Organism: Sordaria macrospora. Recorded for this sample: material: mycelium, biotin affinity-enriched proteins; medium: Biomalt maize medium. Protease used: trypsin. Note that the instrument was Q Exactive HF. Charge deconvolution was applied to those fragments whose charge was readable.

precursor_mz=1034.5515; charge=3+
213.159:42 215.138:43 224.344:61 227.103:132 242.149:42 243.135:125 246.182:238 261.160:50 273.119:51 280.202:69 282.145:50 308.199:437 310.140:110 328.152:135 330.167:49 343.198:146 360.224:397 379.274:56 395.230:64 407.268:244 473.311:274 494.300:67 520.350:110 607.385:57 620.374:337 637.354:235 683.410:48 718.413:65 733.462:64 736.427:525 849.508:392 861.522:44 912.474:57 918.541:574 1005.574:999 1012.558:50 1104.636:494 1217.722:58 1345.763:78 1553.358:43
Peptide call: LESPPIVLYNDPETSTGALVSGQIFLNVK, 0.99
Mods: none
Theoretical neutral mass: 3100.6332 Da
Share of listed intensity explained: 94%
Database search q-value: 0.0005
Protein: LDB19 N-terminal domain-containing protein (SMACR_07873, A0A8S8ZGZ6)
Organism: Sordaria macrospora
Observed mass: 3100.633 Da
Order not shown by the fragments: L1-E2, P4-I6, N10-T16, G17-A18, V28-K29
Peak assignments: 213.159 is IV internal | 215.138 is a(2) | 227.103 is PE internal | 242.149 is QI internal | 243.135 is b(2) | 246.182 is y(2) | 261.160 is IF internal | 273.119 is SGQ internal | 282.145 is SPP internal | 308.199 is PPI internal | 310.140 is PET-H2O internal | 328.152 is PET internal | 330.167 is b(3) | 343.198 is y(3)-NH3 | 360.224 is y(3) | 395.230 is SPPI internal | 407.268 is PPIV internal | 473.311 is y(4) | 520.350 is PPIVL internal | 620.374 is y(5) | 637.354 is b(6) | 683.410 is PPIVLY internal | 718.413 is b(7)-H2O | 733.462 is y(6) | 736.427 is b(7) | 849.508 is b(8) | 861.522 is y(7) | 918.541 is y(8) | 1005.574 is y(9) | 1012.558 is b(9) | 1104.636 is y(10) | 1217.722 is y(11) | 1345.763 is y(13)